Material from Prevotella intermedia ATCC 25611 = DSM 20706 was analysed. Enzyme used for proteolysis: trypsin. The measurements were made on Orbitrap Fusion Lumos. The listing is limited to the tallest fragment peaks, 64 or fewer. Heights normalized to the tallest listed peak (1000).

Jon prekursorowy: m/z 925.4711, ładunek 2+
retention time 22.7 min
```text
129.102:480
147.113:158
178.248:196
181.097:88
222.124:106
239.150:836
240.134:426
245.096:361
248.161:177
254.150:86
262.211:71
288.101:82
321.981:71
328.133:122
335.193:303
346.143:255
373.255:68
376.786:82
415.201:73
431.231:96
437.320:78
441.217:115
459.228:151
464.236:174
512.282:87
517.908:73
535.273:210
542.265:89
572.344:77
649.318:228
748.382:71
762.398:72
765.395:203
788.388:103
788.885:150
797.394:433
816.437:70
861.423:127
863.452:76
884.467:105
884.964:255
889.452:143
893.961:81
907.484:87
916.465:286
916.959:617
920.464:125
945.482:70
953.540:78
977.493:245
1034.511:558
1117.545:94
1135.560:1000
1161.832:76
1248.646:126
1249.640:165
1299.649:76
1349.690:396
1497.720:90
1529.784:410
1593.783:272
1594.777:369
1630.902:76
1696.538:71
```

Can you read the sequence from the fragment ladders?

The precursor sits at m/z 925.4711 with charge 2+, so the neutral mass is 1848.928 Da.

y ladder (C-terminus first), start = water + proton (19.018):
y1 147.113: +128.095 = K
y2 248.161: +101.048 = T
y3 335.193: +87.032 = S
y4 464.236: +129.043 = E
y5 535.273: +71.037 = A
y6 649.318: +114.045 = N
y7 762.398: +113.080 = L/I
y8 863.452: +101.054 = T
y9 920.464: +57.012 = G
y10 977.493: +57.029 = G
y11 1034.511: +57.018 = G
y12 1135.560: +101.049 = T
y13 1248.646: +113.086 = L/I
y14 1349.690: +101.044 = T
y16 1593.783: +244.093 = a gap that fits M(+15.99) + P (order open)
Interval from the last y ion to the full peptide (MH+): 256.15 = a gap that fits K + Q (order open)

Sequence with mass gaps: [gap 256.15][gap 244.093]TLTGGGTLNAESTK. L = Leu or Ile.

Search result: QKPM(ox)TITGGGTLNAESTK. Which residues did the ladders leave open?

QK weighs 256.154, for the gap of 256.15.
PM(ox) weighs 244.088, for the gap of 244.093.
Peptide mass: 1848.925 Da (calculated).

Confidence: 95%
Not ruled out: QKP(ox)MTITGGGTLNAESTK, probability 5%
Labelled peaks, assuming the first: 129.102 y1-H2O; 147.113 y1; 239.150 b2-H2O; 240.134 b2-NH3; 245.096 int(PM(ox)); 248.161 y2; 328.133 int(PM(ox)T-H2O); 335.193 y3; 346.143 int(PM(ox)T); 459.228 int(PM(ox)TI); 464.236 y4; 535.273 y5; 649.318 y6; 762.398 y7; 765.395 y16-CH4SO++; 788.388 y16-H2O++; 788.885 y16-NH3++; 797.394 y16++; 816.437 b7; 863.452 y8; 916.465 precursor-H2O++; 916.959 precursor-NH3++; 920.464 y9; 977.493 y10; 1034.511 y11; 1117.545 y12-H2O; 1135.560 y12; 1248.646 y13; 1249.640 y13 isotope; 1349.690 y14; 1529.784 y16-CH4SO; 1593.783 y16; 1594.777 y16 isotope